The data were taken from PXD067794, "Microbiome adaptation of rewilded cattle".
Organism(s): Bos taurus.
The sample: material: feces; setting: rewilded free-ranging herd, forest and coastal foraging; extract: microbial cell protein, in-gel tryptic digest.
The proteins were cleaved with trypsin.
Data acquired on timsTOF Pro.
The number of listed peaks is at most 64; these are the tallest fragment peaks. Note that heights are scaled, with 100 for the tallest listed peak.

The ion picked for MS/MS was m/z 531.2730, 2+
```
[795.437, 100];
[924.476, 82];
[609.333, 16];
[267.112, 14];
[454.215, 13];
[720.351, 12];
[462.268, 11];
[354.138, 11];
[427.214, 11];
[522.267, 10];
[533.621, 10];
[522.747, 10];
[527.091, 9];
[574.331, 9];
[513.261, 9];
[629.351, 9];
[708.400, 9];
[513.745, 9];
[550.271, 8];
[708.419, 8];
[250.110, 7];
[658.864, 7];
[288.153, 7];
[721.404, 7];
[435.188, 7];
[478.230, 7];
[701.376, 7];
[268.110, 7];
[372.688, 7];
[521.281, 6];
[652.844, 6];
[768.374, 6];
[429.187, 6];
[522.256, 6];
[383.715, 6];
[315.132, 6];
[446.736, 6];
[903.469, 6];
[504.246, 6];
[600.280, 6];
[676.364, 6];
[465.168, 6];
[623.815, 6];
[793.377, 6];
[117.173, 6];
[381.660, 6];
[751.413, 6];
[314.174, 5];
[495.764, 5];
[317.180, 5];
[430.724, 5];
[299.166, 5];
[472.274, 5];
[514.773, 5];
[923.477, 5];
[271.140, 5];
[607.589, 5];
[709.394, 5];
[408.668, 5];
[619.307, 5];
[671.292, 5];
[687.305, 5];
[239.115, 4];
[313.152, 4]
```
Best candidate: HQ(deam)SVFSVTR
Reliability: 99%
Calculated mass: 1060.5302 Da; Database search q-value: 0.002; Observed mass: 1060.531 Da; Residues whose order the peaks leave open: V7-R9
Peak labels: 239.115 is a2, 267.112 is b2, 288.153 is SVT internal, 354.138 is b3, 462.268 is y4, 522.267 is p-H2O++, 600.280 is b5, 609.333 is y5, 687.305 is b6, 708.400 is y6, 768.374 is b7-H2O, 795.437 is y7, 924.476 is y8